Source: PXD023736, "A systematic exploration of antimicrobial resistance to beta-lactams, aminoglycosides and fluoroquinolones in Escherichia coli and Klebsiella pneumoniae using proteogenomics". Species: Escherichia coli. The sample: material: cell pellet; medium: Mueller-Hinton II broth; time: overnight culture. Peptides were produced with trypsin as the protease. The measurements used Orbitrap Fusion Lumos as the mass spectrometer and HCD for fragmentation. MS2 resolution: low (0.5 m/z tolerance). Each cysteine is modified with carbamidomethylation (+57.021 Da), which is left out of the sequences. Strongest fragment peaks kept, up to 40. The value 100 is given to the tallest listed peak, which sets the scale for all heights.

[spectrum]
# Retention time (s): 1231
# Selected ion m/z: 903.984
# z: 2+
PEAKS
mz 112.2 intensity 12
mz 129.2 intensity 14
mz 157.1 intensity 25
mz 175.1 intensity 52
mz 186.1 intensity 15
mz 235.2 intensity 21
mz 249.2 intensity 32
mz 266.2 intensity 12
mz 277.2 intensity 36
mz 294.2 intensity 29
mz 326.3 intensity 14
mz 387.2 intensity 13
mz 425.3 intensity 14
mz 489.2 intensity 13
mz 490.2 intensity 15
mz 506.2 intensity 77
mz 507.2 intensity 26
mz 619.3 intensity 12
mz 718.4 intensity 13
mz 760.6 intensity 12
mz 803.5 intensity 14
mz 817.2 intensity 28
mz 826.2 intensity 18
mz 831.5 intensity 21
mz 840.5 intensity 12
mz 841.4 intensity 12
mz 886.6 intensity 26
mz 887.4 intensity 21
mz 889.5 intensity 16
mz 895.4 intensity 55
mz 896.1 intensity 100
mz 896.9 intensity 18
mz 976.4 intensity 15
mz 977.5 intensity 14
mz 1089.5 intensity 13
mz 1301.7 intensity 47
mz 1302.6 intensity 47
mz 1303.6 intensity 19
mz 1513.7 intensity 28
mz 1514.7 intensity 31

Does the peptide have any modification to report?
No, none.

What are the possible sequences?
RHPDLVISSQGSNQLR (confidence 99%)

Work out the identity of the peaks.
a1: 129.2
y1-H2O: 157.1
y1: 175.1
a2: 266.2
b2-NH3: 277.2
b2: 294.2
b4-NH3: 489.2
b4: 506.2
b4 M+1: 507.2
b5: 619.3
b6: 718.4
b14++: 760.6
a7: 803.5
b15++ or y15-H2O++: 817.2
y15++: 826.2
b7: 831.5
y8: 889.5
prec-H2O++: 895.4
y9: 976.4
y10: 1089.5
y12: 1301.7
y12 M+1: 1302.6
y14: 1513.7
y14 M+1: 1514.7

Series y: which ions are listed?
y1, y8, y9, y10, y12, y14 and y15.

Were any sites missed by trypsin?
1 in total, after R1.